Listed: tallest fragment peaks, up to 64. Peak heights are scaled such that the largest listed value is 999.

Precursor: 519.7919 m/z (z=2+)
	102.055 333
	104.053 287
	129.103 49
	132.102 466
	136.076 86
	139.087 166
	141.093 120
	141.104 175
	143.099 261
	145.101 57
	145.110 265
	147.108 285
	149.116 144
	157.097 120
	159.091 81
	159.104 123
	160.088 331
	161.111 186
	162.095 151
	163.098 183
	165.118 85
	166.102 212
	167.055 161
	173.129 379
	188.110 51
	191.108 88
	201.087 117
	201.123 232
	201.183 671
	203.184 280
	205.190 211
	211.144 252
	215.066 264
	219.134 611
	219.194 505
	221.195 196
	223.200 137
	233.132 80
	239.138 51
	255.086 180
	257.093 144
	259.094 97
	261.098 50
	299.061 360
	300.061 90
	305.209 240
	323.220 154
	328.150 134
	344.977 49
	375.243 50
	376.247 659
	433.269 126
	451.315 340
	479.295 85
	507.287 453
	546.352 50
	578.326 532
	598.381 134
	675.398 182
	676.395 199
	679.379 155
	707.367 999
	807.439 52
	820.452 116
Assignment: [iTRAQ8plex]-AMAELSL
Match confidence: confident, 99%
PTMs: an iTRAQ 8-plex tag on the N-terminus; Calculated monoisotopic mass: 1037.5734 Da; Matched intensity: 34%; Bonds covered: 6 of 6; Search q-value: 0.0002; Observed mass: 1037.569 Da
Labelled peaks:
102.055 → imm. E
104.053 → imm. M
132.102 → y1
201.123 → y2-18
219.134 → y2
376.247 → b1
479.295 → a2
507.287 → b2
578.326 → b3
707.367 → b4
820.452 → b5

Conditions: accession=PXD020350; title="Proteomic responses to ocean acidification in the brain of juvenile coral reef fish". The material is from Acanthochromis polyacanthus. Conditions of this sample: material: whole brain; time: juvenile, 5 weeks old; extract: protein, tryptic peptides, SCX fractionated; mixed channels: control and elevated CO2 (short-term, long-term, inter-generational) for sensitive and tolerant parental phenotypes. Digested with trypsin. Data acquired on Q Exactive HF.